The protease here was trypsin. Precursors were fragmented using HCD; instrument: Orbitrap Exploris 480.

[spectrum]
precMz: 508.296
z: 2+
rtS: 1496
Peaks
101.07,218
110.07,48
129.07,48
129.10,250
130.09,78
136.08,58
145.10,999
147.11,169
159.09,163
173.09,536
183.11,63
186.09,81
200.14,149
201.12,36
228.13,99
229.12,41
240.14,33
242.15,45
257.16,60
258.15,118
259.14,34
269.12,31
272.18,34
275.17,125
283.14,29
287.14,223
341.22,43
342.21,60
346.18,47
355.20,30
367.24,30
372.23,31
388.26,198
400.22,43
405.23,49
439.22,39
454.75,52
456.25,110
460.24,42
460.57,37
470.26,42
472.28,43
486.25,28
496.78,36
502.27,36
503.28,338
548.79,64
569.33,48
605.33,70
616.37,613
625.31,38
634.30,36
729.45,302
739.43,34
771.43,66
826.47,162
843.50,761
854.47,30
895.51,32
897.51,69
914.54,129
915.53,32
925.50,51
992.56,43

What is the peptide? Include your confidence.
TANLLDLQK [confident]

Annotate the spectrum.
145.10 -> a2, 843.50 -> y7, 616.37 -> y5, 173.09 -> b2, 503.28 -> y4, 729.45 -> y6, 129.10 -> y1-H2O, 287.14 -> b3, 101.07 -> Q immonium, 388.26 -> y3, 147.11 -> y1, 826.47 -> y7-NH3, 200.14 -> int. NL-CO, 914.54 -> y8, 275.17 -> y2, 258.15 -> y2-NH3, 456.25 -> int. NLLD, 228.13 -> int. NL, 186.09 -> int. AN, 130.09 -> y1-NH3, 897.51 -> y8-NH3, 257.16 -> y2-H2O, 342.21 -> int. LLD, 242.15 -> int. LQ, 400.22 -> b4, 341.22 -> int. NLL, 470.26 -> int. LDLQ, 229.12 -> int. LD, 201.12 -> int. LD-CO, 259.14 -> a3, 269.12 -> b3-H2O